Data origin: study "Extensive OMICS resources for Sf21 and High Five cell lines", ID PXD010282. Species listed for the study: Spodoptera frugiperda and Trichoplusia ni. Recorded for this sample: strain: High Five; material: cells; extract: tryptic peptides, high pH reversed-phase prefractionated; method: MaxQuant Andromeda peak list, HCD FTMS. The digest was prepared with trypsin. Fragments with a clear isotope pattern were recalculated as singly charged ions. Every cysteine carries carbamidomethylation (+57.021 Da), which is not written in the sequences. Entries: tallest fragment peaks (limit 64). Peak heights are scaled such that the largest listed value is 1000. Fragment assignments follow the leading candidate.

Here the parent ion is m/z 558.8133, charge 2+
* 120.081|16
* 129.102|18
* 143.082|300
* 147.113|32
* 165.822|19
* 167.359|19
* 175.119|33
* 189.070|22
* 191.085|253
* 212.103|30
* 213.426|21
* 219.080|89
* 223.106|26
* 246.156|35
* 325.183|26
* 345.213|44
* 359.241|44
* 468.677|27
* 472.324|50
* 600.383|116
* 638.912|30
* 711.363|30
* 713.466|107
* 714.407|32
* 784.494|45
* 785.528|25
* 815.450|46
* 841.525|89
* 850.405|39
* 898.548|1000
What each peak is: 898.55 y9, 191.09 a2, 600.38 y5, 713.47 y6, 219.08 b2, 841.53 y8, 472.32 y4, 359.24 y3, 246.16 y2, 175.12 y1, 189.07 int(MG)
Interpretation: SMGGALQLLAR
Reliability: firm, 99%
Modified residues: none; Molecular formula: C47H85N15O14S; Precursor mass error: -0.1 ppm; Explained intensity: 69%; Taxon: Trichoplusia ni; Residues whose order the peaks leave open: S1-M2, G4-A5